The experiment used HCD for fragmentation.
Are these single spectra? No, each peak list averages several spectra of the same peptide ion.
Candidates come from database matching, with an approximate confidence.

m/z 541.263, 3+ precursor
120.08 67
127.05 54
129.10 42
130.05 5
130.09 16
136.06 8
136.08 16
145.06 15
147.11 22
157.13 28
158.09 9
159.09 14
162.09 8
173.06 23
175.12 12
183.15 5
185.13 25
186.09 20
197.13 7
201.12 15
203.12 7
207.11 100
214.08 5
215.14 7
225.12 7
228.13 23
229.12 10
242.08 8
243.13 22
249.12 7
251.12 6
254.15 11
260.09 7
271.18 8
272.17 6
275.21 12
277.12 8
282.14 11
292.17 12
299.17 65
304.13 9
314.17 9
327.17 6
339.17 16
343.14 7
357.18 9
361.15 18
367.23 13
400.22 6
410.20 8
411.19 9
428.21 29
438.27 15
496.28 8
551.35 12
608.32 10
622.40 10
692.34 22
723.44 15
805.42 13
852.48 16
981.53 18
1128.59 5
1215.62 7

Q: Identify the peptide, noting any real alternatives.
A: GDSFSFEETALYKK - 99%

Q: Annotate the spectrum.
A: 120.08 = imm. F, 129.10 = y(1)-18, 130.09 = y(1)-17, 136.08 = imm. Y, 145.06 = a(2), 147.11 = y(1), 173.06 = b(2), 242.08 = b(3)-18, 260.09 = b(3), 275.21 = y(2), 438.27 = y(3), 551.35 = y(4), 608.32 = y(10)^2+, 622.40 = y(5), 723.44 = y(6), 852.48 = y(7), 981.53 = y(8), 1128.59 = y(9), 1215.62 = y(10)

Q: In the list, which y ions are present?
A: y1, y2, y3, y4, y5, y6, y7, y8, y9 and y10.

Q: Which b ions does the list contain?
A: b2 and b3.